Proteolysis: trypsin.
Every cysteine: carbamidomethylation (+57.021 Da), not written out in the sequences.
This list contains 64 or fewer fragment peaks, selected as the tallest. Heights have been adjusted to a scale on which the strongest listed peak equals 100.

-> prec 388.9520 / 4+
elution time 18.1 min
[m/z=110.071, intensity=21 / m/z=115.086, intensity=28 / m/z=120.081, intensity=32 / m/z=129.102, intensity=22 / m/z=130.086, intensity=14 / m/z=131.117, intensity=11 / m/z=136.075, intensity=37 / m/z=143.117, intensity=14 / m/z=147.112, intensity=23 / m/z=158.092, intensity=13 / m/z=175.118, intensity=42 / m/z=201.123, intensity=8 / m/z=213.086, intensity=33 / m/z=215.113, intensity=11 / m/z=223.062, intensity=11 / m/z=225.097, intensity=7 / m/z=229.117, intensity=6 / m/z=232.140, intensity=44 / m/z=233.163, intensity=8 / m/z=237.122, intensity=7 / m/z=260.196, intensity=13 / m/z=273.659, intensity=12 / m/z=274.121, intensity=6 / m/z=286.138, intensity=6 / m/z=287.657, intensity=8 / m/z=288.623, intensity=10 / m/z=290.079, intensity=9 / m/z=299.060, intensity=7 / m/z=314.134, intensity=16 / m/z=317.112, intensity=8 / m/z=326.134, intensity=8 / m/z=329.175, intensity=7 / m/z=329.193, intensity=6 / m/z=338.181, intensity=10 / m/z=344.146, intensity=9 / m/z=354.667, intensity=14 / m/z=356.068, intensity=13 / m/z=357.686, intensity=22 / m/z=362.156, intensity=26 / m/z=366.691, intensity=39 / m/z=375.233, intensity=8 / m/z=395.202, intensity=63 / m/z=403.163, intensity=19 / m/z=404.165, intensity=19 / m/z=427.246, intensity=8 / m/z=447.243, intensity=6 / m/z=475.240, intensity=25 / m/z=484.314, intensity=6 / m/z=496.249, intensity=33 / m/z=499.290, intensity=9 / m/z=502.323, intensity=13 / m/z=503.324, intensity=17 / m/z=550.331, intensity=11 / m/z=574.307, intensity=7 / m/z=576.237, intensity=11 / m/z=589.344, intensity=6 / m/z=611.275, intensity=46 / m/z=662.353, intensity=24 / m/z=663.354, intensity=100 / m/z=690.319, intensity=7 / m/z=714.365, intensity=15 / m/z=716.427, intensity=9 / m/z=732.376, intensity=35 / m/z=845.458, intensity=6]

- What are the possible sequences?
  HSHIVTGLPDTYGR (confidence 99%)

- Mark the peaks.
  Imm-H 110.071; Imm-Y 136.075; y1-NH3 158.092; y1 175.118; VT internal 201.123; PD internal 213.086; y2-NH3 215.113; b2 225.097; b4-H2O^2 229.117; y2 232.140; b5^2 287.657; PDT internal 314.134; b6-H2O^2 329.175; b6^2 338.181; b3-H2O 344.146; y6^2 354.667; b7-H2O^2 357.686; b3 362.156; b7^2 366.691; y3 395.202; a4 447.243; b4 475.240; y4 496.249; b5 574.307; y5 611.275; y6-H2O 690.319; b7-H2O 714.365; b7 732.376; b8 845.458

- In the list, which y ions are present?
  y1, y2, y3, y4, y5 and y6.